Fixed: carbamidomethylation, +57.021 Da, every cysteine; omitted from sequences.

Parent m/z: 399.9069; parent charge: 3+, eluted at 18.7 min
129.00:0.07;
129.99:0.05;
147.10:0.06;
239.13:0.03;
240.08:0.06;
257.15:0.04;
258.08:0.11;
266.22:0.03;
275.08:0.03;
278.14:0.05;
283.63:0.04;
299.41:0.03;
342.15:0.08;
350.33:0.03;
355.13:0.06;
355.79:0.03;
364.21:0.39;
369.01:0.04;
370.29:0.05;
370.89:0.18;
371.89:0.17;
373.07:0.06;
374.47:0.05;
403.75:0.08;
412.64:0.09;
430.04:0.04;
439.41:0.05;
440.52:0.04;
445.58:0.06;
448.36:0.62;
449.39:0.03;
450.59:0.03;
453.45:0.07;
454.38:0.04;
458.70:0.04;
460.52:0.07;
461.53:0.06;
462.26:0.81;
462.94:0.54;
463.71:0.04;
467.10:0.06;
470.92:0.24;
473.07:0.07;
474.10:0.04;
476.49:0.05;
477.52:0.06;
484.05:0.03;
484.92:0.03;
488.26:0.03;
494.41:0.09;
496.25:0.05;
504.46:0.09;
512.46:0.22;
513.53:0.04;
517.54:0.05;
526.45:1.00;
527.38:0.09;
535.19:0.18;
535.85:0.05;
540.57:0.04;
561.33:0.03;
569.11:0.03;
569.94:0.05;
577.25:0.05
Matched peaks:
m/z 147.10: y1 +K
m/z 275.08: y2 +Q
m/z 364.21: b6^2
m/z 412.64: b7^2 +P
m/z 462.26: b8^2 +V
m/z 526.45: b9^2 +Q
m/z 258.08: y2-17
m/z 512.46: y9-18^2
Leading candidate: RRLEATPVQK
Reliability: very strong
Other candidates: none
Calculated monoisotopic mass: 1196.6990 Da | Explained intensity: 38% | Bonds covered: 4 of 9 | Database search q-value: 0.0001 | Measured neutral mass: 1196.699 Da | Stretches of unproven order: R1-T6

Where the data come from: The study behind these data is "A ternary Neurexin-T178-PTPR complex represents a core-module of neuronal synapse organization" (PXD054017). The study's record names Mus musculus and Rattus norvegicus. Sample details: material: brain membrane fraction; genotype: NRX3 knockout; treatment: affinity purification with anti-NRX3; method: Orbitrap Elite, CID top10. The digesting enzyme was trypsin. These are CID spectra. Fragment tolerance: 0.5 m/z.